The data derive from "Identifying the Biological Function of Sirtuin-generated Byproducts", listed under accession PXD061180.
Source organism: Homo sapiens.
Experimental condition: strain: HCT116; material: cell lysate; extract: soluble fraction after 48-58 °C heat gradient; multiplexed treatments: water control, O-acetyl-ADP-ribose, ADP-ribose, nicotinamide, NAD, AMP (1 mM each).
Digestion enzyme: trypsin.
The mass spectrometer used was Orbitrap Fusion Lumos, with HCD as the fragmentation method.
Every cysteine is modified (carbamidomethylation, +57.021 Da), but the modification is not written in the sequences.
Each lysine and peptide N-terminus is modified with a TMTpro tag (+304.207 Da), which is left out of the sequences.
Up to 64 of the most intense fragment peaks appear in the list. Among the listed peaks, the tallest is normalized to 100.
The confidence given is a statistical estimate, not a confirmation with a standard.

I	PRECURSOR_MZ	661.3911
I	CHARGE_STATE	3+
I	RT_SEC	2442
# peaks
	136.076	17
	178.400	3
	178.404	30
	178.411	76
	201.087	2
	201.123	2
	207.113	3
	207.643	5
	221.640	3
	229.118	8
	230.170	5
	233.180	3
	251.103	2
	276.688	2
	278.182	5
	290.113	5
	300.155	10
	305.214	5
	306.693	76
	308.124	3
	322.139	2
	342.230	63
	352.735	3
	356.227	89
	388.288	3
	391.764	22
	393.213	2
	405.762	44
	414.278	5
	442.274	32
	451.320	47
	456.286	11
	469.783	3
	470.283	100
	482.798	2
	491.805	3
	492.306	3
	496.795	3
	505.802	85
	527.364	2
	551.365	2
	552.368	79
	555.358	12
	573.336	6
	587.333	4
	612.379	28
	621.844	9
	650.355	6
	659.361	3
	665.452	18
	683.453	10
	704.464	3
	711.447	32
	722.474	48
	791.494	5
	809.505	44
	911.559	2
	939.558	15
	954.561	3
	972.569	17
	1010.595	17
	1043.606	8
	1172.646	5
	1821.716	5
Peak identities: y1 (451.320), y2 (552.368), y2++ (276.688), y3 (665.452), y4 (722.474), y5 (809.505), y6 (972.569), y7 (1043.606), y8 (1172.646), b1 (442.274), b1++ (221.640), b2 (555.358), b2++ (278.182), b3 (612.379), b3++ (306.693), b4 (711.447), b4++ (356.227), b5++ (405.762), b6 (939.558), b6++ (470.283), b7 (1010.595), b7++ (505.802), b8++ (587.333), b10++ (659.361), y4-H2O (704.464), y4-H2O++ (352.735), y5-H2O (791.494), y6-H2O (954.561), b7-H2O++ (496.795), b9-H2O++ (621.844), b10-H2O++ (650.355), a1 (414.278), a2 (527.364), a4 (683.453), a6 (911.559), EA internal (201.087), VE-CO internal (201.123), VE internal (229.118), YS internal (251.103), YSG-H2O internal (290.113), VEA internal (300.155), YSG internal (308.124), AYS internal (322.139), imm. Y (136.076), cleaved tag (305.214)
Best hit: HLGVVEAYSGLTK
Certainty: 99%
Formula: C78[13C]14H150N18[15N]4O25 | Mass error: +1.1 ppm | Share of listed intensity explained: 79% | Bonds covered: 12 of 12 | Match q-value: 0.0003 | Protein: ATP-dependent RNA helicase A (DHX9, Q08211) | Residues: 252-264 | Species: Homo sapiens | Neutral mass: 1981.151 Da